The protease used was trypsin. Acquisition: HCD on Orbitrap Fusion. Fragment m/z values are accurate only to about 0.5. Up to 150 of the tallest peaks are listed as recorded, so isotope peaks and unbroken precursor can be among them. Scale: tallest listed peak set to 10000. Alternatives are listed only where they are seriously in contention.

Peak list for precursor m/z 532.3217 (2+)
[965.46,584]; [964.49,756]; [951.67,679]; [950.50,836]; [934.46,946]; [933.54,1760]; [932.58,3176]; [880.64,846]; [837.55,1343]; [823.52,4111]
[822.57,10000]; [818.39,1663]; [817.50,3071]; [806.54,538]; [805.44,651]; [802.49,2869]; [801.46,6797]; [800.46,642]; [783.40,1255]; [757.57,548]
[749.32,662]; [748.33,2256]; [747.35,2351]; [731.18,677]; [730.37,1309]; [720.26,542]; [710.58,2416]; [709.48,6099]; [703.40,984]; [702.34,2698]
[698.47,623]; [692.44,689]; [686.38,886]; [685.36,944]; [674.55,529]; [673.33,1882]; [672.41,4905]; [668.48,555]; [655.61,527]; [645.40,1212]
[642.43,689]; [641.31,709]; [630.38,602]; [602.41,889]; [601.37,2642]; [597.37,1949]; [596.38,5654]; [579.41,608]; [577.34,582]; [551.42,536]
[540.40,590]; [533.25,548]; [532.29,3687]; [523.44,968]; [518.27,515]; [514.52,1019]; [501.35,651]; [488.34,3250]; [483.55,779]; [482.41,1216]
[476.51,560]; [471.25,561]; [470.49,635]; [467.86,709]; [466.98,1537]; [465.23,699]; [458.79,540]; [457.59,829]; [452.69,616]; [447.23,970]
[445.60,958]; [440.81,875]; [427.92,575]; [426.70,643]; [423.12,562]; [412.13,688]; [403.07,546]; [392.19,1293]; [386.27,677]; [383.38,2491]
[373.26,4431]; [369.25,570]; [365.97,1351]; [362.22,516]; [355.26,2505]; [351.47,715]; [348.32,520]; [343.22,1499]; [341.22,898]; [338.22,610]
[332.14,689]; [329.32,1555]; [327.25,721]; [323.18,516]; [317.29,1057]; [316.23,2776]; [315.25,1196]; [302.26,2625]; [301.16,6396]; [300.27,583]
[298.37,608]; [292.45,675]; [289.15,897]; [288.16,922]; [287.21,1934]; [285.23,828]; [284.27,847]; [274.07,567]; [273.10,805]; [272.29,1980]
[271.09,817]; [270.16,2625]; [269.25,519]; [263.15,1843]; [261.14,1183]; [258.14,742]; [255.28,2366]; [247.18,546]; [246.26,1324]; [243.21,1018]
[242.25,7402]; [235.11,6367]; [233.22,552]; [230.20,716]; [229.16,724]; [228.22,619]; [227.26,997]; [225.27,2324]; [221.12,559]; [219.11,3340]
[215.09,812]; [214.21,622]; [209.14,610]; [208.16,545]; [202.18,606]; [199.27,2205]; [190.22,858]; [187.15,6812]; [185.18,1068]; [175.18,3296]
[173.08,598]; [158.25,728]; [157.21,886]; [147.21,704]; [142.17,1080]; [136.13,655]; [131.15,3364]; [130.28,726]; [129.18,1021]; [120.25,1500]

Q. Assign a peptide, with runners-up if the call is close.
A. LQILNVHAR (prob. 0.99)

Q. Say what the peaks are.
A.
  175.18 y1
  246.26 y2
  383.38 y3
  482.41 y4
  596.38 y5
  709.48 y6
  822.57 y7
  950.50 y8
  242.25 b2
  355.26 b3
  157.21 y1-H2O
  229.16 y2-NH3
  692.44 y6-NH3
  225.27 b2-NH3
  338.22 b3-NH3
  800.46 b7-H2O
  214.21 a2
  327.25 a3
  523.44 p-H2O++
  597.37 y5 isotope
  710.58 y6 isotope
  823.52 y7 isotope